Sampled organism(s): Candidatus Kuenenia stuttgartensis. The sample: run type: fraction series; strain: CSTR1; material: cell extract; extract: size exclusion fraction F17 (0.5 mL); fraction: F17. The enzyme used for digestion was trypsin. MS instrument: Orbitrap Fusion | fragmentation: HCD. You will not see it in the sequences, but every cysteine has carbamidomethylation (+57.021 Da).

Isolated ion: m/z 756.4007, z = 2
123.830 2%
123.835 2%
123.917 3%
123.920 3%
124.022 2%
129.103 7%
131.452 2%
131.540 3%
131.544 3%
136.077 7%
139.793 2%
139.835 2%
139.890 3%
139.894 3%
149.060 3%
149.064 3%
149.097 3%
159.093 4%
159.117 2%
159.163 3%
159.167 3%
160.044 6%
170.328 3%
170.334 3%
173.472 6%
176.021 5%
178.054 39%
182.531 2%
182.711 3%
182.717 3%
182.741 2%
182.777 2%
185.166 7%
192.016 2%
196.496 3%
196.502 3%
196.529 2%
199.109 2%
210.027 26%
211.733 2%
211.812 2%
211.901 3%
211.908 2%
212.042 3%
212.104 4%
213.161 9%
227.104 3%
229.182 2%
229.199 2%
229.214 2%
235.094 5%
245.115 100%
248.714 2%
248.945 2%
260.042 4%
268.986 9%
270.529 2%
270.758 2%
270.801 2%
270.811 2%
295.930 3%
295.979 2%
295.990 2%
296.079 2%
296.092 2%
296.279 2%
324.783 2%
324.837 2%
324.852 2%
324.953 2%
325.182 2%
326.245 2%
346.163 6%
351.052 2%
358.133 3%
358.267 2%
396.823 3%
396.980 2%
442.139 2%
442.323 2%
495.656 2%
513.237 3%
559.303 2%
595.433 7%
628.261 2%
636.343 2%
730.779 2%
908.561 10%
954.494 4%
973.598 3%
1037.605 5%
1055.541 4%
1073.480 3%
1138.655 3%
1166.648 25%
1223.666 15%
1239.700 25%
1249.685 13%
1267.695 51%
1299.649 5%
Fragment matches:
m/z 245.12: y2 +PE
m/z 346.16: y3 +T
m/z 1073.48: y9
m/z 1299.65: y11 +LL
m/z 213.16: b2 +IV
m/z 326.25: b3 +L
m/z 595.43: b5 +LR
m/z 908.56: b8 +PTD
m/z 1037.61: b9 +E
m/z 1166.65: b10 +E
m/z 1267.70: b11 +T
m/z 227.10: y2-H2O
m/z 1249.69: b11-H2O
m/z 185.17: a2
m/z 1138.66: a10
m/z 1239.70: a11
m/z 199.11: int PT
Leading candidate: IVLLRPTDEETPE
How sure: secure, 99%
Lower-ranked matches: -
PTMs: none | Calculated mass: 1510.7879 Da | Precursor error: -0.7 ppm | Matched intensity: 47% | Backbone bonds with an ion: 8 of 12 | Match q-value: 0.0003 | Cleavage: one end was not made by the enzyme